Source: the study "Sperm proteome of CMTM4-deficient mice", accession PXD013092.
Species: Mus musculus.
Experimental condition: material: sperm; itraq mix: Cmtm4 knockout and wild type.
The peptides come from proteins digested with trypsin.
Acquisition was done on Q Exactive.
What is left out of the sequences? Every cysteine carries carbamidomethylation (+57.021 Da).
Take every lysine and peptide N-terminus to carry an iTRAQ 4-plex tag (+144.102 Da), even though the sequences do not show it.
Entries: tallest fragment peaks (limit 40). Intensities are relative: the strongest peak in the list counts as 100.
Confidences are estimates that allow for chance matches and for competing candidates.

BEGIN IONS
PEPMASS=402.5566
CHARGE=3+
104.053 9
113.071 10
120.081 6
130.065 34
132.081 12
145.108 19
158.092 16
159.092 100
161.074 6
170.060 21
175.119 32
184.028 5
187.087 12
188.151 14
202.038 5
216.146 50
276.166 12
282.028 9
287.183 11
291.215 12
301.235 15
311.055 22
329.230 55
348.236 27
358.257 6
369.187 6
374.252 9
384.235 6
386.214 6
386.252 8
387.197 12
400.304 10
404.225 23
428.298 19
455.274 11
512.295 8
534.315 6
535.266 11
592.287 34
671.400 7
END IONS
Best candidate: AIVWGMQTR (prob. 99%)
PTMs: only the fixed ones | Molecular formula: C51[13C]3H88N15[15N]O13S | Intensity explained: 64% | Bonds covered: 8 of 8 | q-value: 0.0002
Peak identities:
ion	m/z
immonium W	159.092
b(2)	329.230
b(1)	216.146
y(5)	592.287
y(1)	175.119
y(3)	404.225
b(3)	428.298
whole tag	145.108
y(1)-NH3	158.092
a(2)	301.235
a(1)	188.151
y(3)-NH3	387.197
y(2)	276.166
y(4)	535.266
a(3)	400.304
immonium M	104.053
b(5)	671.400
y(3)-H2O	386.214